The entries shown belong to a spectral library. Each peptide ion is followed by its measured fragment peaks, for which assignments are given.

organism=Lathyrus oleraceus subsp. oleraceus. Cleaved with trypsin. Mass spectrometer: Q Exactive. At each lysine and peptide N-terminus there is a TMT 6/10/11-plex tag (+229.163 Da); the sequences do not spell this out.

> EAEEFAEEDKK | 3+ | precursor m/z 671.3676
'253.25' '100.0', '255.25' '84.9', '257.26' '58.7', '259.27' '45.5', '230.17' '41.1' "intact tag", '2012.08' '35.3' "precursor+", '1856.96' '27.8', '733.53' '24.4' "y2+",
'688.33' '18.6' "b4+", '1854.95' '14.7', '359.21' '13.5' "b1+", '559.29' '11.2' "b3+", '1279.55' '10.0' "b9+", '835.40' '9.5' "b5+", '331.22' '8.7' "a1+", '1838.94' '8.4',
'376.28' '8.4' "y1+", '578.41' '7.8', '430.25' '7.2' "b2+", '848.56' '6.0' "y3+", '1035.48' '5.6' "b7+", '977.60' '5.6' "y4+", '906.44' '5.6' "b6+", '1701.86' '5.4',
'201.09' '5.0', '186.15' '5.0', '1698.82' '5.0', '576.41' '4.9', '660.34' '4.9' "a4+", '1324.75' '4.7' "y7+", '1654.84' '4.7', '1703.85' '4.5',
'1782.92' '4.5', '1177.69' '4.5' "y6+", '1106.65' '4.4' "y5+", '173.15' '4.3', '120.08' '4.1' "Imm-F", '1164.53' '3.9' "b8+", '531.30' '3.8' "a3+", '1453.80' '3.6' "y8+",
'807.41' '3.3' "a5+", '929.99' '3.2', '402.25' '3.1' "a2+", '188.16' '3.0', '351.31' '2.8', '1685.83' '2.7', '1836.93' '2.5', '1679.79' '2.5',
'309.24' '2.4', '927.48' '2.4', '1697.83' '2.2', '693.44' '2.0', '330.13' '2.0' "int AEE", '504.37' '2.0', '311.24' '1.9', '1627.79' '1.8',
'575.41' '1.8', '1023.57' '1.7', '1496.74' '1.7', '315.26' '1.7', '259.09' '1.6', '1170.64' '1.6', '1435.78' '1.6' "y8-H2O+", '1298.69' '1.5'
Probability: 0.99

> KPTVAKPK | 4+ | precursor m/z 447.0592
'253.25' '100.0', '255.25' '88.6', '257.26' '67.9', '230.17' '66.3' "intact tag", '259.27' '48.7', '559.43' '48.4' "a1+", '473.33' '42.2' "y2+", '1785.21' '33.2' "precursor+",
'1198.79' '30.4' "y7+", '1630.09' '29.4', '1628.08' '21.5', '587.43' '21.3' "b1+", '726.47' '12.0' "int PTVAK", '901.62' '10.5' "y4+", '376.28' '10.0' "y1+", '429.30' '9.7',
'1470.96' '9.1', '1043.68' '8.4', '1101.74' '7.9' "y6+", '1474.98' '7.2', '247.20' '7.1', '1556.05' '7.1', '1476.97' '6.7', '1000.69' '6.7' "y5+",
'432.31' '6.0', '248.18' '5.6', '785.53' '5.1' "b3+", '1041.66' '4.8', '543.03' '4.7', '186.15' '4.6', '188.16' '4.5', '884.60' '4.1' "b4+",
'757.53' '4.1' "a3+", '455.32' '4.1' "y2-H2O+", '1468.96' '4.0', '173.15' '3.9', '110.07' '3.8', '972.66' '3.8', '1155.77' '3.3', '635.42' '3.3',
'317.24' '3.3', '315.26' '3.2', '313.24' '3.0', '1399.93' '2.7', '311.24' '2.7', '1158.77' '2.6', '428.81' '2.5', '319.21' '2.5',
'181.10' '2.5', '861.60' '2.4', '298.18' '2.4' "int PTV", '543.70' '2.3', '1083.73' '2.3' "y6-H2O+", '478.32' '2.2' "b5++", '386.26' '2.2', '199.11' '2.1',
'279.72' '2.1', '829.58' '2.1', '155.12' '2.1', '330.27' '2.1', '351.31' '1.9', '171.11' '1.9', '486.83' '1.8', '698.47' '1.8'
Probability: 0.99

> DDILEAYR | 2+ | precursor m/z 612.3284
'253.24' '100.0', '460.22' '91.7' "b2+", '255.25' '81.8', '573.31' '59.3' "b3+", '815.43' '58.6' "b5+", '175.12' '57.6' "y1+", '257.26' '53.7', '1223.65' '52.7' "precursor+",
'136.08' '47.6' "Imm-Y", '686.39' '46.0' "b4+", '764.43' '42.1' "y6+", '259.27' '38.2', '230.17' '31.4' "intact tag", '1068.53' '29.1', '409.22' '25.0' "y3+", '879.46' '22.3' "y7+",
'321.16' '20.0' "y2-NH3+", '158.09' '18.8' "y1-NH3+", '886.47' '17.0' "b6+", '1066.52' '14.7', '345.20' '14.3' "b1+", '120.08' '13.7', '207.11' '11.1' "int AY-CO", '545.31' '10.8' "a3+",
'787.44' '9.8' "a5+", '783.38' '9.7', '206.09' '9.3', '243.13' '7.7' "int LE", '273.21' '7.5', '116.07' '7.4', '651.35' '7.1' "y5+", '388.24' '6.9',
'609.21' '6.2', '229.12' '6.0' "int DI", '658.40' '5.9', '376.28' '5.9', '235.11' '5.5' "int AY", '110.07' '5.3', '338.18' '5.2' "y2+", '994.48' '4.9',
'262.12' '4.8', '306.11' '4.7', '115.09' '4.6', '112.09' '4.5' "Imm-R-NH3", '227.18' '4.4' "int IL", '419.24' '4.4', '314.17' '4.3' "int LEA", '217.10' '4.3',
'201.12' '4.3' "int DI-CO", '606.35' '4.3', '186.15' '4.2', '241.08' '4.1', '487.27' '4.1', '1065.52' '4.0', '418.19' '4.0', '491.28' '3.9',
'458.28' '3.9', '1051.51' '3.9', '538.26' '3.5' "y4+", '505.30' '3.3', '173.15' '3.3', '559.29' '3.3', '605.19' '3.2', '188.16' '3.1'
Probability: 0.99